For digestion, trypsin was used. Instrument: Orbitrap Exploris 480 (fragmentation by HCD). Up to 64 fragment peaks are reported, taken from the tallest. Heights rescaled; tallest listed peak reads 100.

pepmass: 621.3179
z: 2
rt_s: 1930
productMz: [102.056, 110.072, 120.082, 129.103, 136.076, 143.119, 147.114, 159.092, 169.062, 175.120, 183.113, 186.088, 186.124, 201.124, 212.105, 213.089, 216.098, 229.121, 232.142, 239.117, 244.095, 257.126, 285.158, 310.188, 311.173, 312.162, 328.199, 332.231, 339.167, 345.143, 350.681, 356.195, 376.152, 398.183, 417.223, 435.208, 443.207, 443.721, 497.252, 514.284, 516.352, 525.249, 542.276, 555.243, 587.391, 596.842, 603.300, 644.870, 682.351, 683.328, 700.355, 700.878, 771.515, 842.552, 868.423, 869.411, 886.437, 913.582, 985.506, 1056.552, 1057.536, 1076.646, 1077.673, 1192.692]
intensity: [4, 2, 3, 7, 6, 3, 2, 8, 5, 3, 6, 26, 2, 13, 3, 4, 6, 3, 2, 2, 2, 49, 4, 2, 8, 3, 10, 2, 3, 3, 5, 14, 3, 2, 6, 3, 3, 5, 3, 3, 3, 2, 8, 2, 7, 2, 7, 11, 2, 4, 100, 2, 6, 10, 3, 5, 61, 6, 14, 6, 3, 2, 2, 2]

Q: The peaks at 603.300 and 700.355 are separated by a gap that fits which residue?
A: For a gap of 97.055, the match is proline (P), with residue mass 97.053.

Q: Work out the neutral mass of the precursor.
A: By the relation M = (m/z − 1.00728) × 2, M is 1240.621 Da.

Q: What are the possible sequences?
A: ANAVWPWGQGR
Assignment confidence: 99%

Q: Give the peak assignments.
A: 700.355 y6, 886.437 y7, 257.126 b3, 186.088 b2, 985.506 y8, 356.195 b4, 328.199 a4, 542.276 b5, 159.092 imm W, 603.300 y5, 1056.552 y9, 417.223 y4, 350.681 y6++, 869.411 y7-NH3, 443.721 y7++, 169.062 b2-NH3, 285.158 int NAV, 683.328 y6-NH3, 175.120 y1, 435.208 y7-NH3++, 339.167 b4-NH3, 525.249 b5-NH3, 239.117 b3-H2O, 232.142 y2

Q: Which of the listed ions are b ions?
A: b2, b3, b4 and b5.

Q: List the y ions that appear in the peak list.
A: y1, y2, y4, y5, y6, y7, y8 and y9.